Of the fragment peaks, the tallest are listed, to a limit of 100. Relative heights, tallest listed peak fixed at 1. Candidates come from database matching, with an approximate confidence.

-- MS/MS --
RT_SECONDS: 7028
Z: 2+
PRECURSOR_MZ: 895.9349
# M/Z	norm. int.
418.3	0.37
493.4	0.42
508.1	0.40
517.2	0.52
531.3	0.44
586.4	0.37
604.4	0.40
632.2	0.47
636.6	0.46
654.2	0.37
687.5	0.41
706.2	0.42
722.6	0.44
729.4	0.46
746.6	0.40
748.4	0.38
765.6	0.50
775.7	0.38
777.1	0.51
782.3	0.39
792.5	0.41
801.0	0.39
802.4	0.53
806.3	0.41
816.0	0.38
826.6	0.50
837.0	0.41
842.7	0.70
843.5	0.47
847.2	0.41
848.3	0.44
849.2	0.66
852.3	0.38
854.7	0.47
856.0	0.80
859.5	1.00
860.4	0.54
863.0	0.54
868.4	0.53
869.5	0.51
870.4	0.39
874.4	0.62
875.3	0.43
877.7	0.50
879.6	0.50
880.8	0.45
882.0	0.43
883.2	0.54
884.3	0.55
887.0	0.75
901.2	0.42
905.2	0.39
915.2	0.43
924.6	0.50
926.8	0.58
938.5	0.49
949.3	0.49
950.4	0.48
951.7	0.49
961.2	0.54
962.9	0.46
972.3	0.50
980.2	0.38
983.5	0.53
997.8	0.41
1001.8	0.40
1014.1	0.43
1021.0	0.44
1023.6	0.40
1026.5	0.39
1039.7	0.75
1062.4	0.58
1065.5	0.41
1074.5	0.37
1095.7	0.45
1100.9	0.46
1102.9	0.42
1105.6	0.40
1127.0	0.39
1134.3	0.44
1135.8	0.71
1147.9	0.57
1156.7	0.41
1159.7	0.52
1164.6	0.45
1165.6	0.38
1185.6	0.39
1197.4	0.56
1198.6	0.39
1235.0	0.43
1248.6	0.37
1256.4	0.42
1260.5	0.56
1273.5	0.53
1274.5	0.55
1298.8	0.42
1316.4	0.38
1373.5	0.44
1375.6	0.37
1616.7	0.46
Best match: [TMT6plex]-GEDTWMLPDVNER (strong)
Elemental formula: C74[13C]4H120N19[15N]O26S
Calculated monoisotopic mass: 1789.8508 Da
Explained intensity: 15%
Bonds covered: 7 of 12
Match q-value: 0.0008
Protein match: CWF19-like protein 2 (CWF19L2, Q2TBE0)
Position in protein: 54-66
Protein's organism: Homo sapiens
Annotation: y3 = 418.3, y4 = 517.2, y6 = 729.4, y10 = 1260.5, y11 = 1375.6, b3 = 531.3, b6 = 949.3, b7 = 1062.4, b9 = 1274.5, b10 = 1373.5, b12 = 1616.7, y5 or b4 = 632.2, y9 or b8 = 1159.7, precursor-18^2+ = 887.0

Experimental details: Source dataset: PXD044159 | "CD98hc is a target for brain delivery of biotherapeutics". The sample was obtained from Homo sapiens. Digestion of the proteins employed trypsin. MS/MS on Orbitrap Fusion, fragmentation by CID. Fragment masses are of low resolution, good to about 0.5 m/z.